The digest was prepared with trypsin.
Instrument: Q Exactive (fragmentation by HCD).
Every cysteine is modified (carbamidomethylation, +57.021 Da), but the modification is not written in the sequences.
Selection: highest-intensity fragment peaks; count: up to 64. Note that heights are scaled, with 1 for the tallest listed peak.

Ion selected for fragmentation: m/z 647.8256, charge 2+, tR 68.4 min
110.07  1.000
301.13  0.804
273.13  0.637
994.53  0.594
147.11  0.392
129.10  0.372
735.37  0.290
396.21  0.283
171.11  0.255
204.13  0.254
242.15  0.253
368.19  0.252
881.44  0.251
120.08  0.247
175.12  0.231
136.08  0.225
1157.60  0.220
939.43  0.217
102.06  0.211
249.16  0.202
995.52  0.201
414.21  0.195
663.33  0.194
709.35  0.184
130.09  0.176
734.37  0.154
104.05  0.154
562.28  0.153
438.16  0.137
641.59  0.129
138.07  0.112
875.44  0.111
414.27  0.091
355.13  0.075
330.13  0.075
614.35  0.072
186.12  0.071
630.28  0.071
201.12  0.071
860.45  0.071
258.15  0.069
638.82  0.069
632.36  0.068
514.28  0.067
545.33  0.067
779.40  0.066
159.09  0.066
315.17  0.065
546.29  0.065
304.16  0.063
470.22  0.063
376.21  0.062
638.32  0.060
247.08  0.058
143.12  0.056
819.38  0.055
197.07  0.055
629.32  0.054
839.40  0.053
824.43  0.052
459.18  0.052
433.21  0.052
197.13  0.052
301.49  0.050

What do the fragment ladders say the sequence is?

Precursor m/z = 647.8256, charge = 2+, neutral mass = 1293.637 Da.

Take water plus a proton (19.018) as the start and read the y series from the C-terminus:
y1 147.11: +128.09 = K
y2 204.13: +57.02 = G
y ion 562.28: +358.15 = residues left unassigned
y ion 663.33: +101.05 = T
y ion 734.37: +71.04 = A
y ion 881.44: +147.07 = F
y ion 994.53: +113.09 = L/I
y ion 1157.60: +163.07 = Y
MH+ - last y ion: 137.04 = H

With a proton (1.007) as the starting point, the b ladder from the N-terminus reads:
b2 301.13: +300.12 = possibly H + Y, or N + W
b3 414.21: +113.08 = L/I

The steps fix HYLFAT{358.15}GK, where a mass stands for residues that they leave open. L stands for leucine or isoleucine, which have the same mass.

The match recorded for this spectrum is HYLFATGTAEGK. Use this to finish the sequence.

GTAE weighs 358.149, for the gap of 358.15.
Calculated mass 1293.635 Da; observed 1293.637 Da.

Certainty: high
Annotation: 102.06 [E immonium], 110.07 [H immonium], 120.08 [F immonium], 129.10 [y(1)-H2O], 130.09 [y(1)-NH3], 136.08 [Y immonium], 147.11 [y(1)], 186.12 [y(2)-H2O], 204.13 [y(2)], 273.13 [a(2)], 301.13 [b(2)], 315.17 [y(3)-H2O], 396.21 [b(3)-H2O], 414.21 [b(3)], 562.28 [y(6)], 638.82 [precursor-H2O++], 663.33 [y(7)], 734.37 [y(8)], 881.44 [y(9)], 994.53 [y(10)], 1157.60 [y(11)]